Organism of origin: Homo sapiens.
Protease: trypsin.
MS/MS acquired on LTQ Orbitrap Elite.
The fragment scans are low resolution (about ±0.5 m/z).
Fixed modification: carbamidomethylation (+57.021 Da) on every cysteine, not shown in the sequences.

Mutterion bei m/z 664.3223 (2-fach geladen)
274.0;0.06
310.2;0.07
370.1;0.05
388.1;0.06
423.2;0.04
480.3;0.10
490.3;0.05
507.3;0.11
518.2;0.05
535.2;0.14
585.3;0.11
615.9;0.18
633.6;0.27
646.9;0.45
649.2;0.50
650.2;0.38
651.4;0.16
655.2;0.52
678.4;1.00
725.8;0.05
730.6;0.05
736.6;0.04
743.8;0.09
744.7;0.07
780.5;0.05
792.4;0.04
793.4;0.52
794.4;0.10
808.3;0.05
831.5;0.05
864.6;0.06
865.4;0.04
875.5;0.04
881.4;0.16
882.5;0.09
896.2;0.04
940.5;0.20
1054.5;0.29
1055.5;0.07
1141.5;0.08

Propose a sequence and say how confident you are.
  WSNFDPTGLER[+6.0201] (prob. 0.99)

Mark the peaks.
678.4 y6; 655.2 parent-H2O 2+; 793.4 y7; 1054.5 y9; 940.5 y8; 535.2 b4; 507.3 a4; 480.3 y4; 794.4 y7 iso1; 1141.5 y10; 310.2 y2; 1055.5 y9 iso1; 388.1 b3; 274.0 b2; 518.2 b4-NH3; 370.1 b3-H2O; 423.2 y3

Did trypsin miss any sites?
None.

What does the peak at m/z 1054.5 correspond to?
The ion y9 accounts for m/z 1054.5: the last 9 residues (NFDPTGLER), charge 1+.

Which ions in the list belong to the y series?
y2, y3, y4, y6, y7, y8, y9 and y10.

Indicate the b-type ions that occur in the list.
b2, b3 and b4.